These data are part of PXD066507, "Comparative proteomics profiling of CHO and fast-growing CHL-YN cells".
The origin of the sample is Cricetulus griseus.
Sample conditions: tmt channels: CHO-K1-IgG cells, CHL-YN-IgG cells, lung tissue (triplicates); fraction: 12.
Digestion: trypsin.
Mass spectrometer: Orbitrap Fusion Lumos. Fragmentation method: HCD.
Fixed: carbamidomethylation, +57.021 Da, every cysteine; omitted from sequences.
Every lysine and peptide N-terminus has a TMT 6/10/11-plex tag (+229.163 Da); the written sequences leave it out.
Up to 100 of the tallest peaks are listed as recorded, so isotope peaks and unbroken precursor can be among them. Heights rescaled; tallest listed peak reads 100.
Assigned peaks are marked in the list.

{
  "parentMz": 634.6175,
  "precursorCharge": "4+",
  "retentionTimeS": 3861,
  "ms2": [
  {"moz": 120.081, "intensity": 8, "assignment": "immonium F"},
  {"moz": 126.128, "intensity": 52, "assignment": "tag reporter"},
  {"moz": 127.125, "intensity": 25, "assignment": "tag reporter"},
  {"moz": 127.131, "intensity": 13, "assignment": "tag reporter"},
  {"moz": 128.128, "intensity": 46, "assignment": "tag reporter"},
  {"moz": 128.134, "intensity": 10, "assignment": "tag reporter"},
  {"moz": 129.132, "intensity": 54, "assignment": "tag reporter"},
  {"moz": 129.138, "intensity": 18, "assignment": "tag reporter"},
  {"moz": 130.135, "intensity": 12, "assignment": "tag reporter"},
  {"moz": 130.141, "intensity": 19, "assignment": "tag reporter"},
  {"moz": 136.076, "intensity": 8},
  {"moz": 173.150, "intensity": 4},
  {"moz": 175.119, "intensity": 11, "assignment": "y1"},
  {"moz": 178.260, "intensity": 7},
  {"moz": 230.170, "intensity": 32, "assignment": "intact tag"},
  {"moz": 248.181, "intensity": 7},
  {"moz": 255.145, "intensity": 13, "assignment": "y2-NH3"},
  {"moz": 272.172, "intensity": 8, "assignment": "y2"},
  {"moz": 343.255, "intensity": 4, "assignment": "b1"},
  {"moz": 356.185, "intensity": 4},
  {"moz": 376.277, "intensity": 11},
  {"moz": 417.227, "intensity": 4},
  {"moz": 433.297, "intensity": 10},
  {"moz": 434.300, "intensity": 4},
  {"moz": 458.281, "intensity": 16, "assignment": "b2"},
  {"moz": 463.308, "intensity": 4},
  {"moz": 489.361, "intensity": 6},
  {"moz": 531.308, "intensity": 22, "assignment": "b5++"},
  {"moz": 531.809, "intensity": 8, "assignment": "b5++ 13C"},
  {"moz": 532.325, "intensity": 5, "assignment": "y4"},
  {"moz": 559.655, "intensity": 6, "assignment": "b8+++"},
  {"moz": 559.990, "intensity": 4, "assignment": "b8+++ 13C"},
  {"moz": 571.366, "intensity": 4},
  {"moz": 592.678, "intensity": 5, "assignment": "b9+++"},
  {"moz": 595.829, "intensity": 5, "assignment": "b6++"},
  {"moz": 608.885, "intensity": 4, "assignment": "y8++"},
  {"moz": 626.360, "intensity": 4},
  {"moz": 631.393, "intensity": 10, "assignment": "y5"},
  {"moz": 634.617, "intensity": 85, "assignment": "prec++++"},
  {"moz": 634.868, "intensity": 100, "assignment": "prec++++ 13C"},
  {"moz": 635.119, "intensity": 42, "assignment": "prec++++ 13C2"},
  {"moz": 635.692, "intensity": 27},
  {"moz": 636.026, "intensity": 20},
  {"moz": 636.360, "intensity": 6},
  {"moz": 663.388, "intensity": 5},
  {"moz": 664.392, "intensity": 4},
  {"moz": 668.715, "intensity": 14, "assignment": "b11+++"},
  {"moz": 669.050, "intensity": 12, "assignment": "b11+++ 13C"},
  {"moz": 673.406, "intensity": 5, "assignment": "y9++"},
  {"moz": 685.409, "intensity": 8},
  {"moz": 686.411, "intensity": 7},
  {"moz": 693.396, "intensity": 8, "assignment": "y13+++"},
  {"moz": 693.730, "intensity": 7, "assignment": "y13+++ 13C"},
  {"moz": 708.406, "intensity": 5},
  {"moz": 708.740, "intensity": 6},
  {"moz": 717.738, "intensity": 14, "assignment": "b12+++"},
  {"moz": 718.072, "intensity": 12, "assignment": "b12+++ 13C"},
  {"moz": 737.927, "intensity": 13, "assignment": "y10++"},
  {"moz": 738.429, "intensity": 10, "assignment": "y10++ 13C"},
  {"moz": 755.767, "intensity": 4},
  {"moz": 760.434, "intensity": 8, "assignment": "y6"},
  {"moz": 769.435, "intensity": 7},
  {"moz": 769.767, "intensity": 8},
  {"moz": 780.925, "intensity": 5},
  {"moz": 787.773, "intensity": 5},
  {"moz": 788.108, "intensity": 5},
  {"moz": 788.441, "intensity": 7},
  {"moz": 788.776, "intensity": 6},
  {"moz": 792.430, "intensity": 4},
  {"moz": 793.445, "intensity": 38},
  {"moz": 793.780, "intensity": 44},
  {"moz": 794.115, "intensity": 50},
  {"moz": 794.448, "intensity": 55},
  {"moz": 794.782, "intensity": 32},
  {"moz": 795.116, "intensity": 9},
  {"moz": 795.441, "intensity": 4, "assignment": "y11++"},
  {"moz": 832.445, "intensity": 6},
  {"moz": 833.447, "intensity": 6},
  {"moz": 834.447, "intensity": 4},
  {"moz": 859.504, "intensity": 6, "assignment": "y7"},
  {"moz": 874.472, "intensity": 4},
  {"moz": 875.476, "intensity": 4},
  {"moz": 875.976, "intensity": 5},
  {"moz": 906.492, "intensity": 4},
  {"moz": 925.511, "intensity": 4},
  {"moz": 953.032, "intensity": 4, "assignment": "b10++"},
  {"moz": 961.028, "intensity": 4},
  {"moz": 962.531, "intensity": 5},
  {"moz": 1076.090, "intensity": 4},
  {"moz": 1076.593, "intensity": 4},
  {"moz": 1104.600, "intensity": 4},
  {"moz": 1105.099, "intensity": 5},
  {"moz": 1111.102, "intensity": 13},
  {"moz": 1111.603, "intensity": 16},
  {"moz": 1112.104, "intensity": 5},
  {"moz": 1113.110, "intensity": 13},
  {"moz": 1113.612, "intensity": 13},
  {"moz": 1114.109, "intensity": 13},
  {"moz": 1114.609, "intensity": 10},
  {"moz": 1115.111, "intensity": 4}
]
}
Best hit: LDKMDEEKVEVFLPR
Confidence: secure, 99%
PTMs: only the fixed ones | Theoretical neutral mass: 2534.4387 Da | Precursor mass error: +0.9 ppm | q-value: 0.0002